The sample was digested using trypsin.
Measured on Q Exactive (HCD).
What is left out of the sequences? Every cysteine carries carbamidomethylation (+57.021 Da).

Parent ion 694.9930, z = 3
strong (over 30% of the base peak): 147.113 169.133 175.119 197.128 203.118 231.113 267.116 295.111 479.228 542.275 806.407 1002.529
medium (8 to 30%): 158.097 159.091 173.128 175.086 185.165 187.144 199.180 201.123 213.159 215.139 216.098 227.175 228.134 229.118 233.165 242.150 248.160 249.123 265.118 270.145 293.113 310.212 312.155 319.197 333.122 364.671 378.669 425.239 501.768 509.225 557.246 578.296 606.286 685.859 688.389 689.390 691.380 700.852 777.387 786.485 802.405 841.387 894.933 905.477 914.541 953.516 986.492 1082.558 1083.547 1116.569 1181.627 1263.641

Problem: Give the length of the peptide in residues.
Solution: Residues: 18.

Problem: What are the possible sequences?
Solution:
1. M(+15.99)FTEGTHFNPVDLVCATK, probability 99%

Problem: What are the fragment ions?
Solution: y1 = 147.113; internal PV-28 = 169.133; internal LV-28 = 185.165; internal PV = 197.128; internal DL-28 = 201.123; internal LV = 213.159; internal DL = 229.118; y4-18^2 = 231.113; y2 = 248.160; internal FT = 249.123; a2 = 267.116; b2 = 295.111; internal PVD = 312.155; y3 = 319.197; internal CAT = 333.122; internal PVDL = 425.239; y4 = 479.228; y9^2 = 501.768; y5 = 578.296; y6 = 691.380; y12^2 = 700.852; y7 = 806.407; y16^2 = 894.933; y8 = 905.477; y9 = 1002.529; y10 = 1116.569; y11 = 1263.641

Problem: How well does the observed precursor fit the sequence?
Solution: The deviation from the calculated m/z of 694.9923 is +1.0 ppm.